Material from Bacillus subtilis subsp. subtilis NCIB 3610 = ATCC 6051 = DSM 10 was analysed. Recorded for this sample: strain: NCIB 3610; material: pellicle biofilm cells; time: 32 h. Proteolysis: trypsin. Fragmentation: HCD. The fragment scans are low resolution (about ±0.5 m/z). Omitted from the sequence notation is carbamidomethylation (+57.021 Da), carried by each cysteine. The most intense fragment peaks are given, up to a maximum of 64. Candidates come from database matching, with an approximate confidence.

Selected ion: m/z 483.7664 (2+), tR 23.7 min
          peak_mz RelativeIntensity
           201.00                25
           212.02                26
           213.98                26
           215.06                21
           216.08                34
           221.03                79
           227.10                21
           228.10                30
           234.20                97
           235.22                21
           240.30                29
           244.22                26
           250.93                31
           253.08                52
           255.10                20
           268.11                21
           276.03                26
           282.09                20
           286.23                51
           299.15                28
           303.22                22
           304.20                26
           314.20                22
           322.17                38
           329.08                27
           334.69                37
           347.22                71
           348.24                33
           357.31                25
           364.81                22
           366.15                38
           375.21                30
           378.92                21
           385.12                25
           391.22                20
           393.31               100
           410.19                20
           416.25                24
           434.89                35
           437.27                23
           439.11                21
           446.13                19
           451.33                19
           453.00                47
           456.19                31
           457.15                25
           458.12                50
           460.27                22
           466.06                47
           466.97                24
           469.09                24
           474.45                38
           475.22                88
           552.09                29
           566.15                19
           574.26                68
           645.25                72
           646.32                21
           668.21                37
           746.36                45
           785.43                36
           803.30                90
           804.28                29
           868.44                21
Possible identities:
1) YGTAVQISK [near certain]
Molecular formula: C43H71N11O14
Error: +0.1 ppm
Intensity explained: 35%
Bond coverage: 7 of 8
Protein's organism: Bacillus subtilis
Neutral mass: 965.518 Da
Annotation:
221.03 → b2
234.20 → y2
304.20 → b3-H2O
322.17 → b3
329.08 → y3-H2O
347.22 → y3
474.45 → p-H2O++
475.22 → y4
574.26 → y5
645.25 → y6
646.32 → y6 iso1
746.36 → y7
803.30 → y8
804.28 → y8 iso1